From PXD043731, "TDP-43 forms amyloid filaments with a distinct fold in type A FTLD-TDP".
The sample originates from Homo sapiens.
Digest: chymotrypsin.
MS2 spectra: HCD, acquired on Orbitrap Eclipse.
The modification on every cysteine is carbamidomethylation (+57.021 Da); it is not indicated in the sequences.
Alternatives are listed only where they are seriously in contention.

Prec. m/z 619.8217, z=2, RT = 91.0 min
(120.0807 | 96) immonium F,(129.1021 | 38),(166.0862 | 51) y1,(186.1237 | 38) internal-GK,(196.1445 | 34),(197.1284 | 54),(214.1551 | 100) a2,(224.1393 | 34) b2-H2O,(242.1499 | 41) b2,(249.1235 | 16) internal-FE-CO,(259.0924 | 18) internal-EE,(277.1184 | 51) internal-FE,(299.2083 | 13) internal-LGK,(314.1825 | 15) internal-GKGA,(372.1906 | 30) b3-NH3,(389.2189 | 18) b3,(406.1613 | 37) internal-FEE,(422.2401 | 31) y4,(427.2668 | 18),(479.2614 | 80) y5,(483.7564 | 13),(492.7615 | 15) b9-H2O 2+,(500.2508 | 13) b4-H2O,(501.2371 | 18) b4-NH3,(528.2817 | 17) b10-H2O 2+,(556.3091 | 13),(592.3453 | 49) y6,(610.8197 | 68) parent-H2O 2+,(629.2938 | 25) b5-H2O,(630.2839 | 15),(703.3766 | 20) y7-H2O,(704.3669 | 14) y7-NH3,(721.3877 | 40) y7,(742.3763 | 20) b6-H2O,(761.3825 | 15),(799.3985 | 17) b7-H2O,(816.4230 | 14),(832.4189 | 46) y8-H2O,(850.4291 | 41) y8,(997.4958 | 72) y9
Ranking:
#1 QLFEELGKGAF (0.99)
PTMs: none
Chemical formula: C58H87N13O17
Theoretical neutral mass: 1237.6343 Da
Error: -4.4 ppm
Share of listed intensity explained: 84%
Bond coverage: 7 of 10
Order taken from the database: Q1-L2, K8-A10